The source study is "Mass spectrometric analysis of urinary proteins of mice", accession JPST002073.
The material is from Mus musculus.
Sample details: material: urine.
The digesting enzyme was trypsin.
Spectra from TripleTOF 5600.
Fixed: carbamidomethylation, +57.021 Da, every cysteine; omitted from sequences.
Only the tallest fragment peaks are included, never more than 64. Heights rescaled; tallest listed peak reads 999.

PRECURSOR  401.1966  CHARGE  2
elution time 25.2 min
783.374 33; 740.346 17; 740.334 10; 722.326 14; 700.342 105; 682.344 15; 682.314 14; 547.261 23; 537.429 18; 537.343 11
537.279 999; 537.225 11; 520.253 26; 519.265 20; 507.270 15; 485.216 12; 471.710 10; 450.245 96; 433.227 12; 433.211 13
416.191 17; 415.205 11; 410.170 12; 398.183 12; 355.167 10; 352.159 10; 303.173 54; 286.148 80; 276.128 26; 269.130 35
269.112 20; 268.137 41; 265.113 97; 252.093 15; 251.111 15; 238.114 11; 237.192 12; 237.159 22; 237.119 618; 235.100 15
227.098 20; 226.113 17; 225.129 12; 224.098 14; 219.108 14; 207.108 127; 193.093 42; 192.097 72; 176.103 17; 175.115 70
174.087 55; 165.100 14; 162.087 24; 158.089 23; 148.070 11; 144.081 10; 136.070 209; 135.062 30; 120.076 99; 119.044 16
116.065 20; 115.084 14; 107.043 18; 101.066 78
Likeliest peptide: TYSMATK (low)
Fragment ions: 237.119 a(2), 265.113 b(2), 433.211 y(4)-NH3, 450.245 y(4), 519.265 y(5)-H2O, 520.253 y(5)-NH3, 537.279 y(5), 682.314 y(6)-H2O, 700.342 y(6)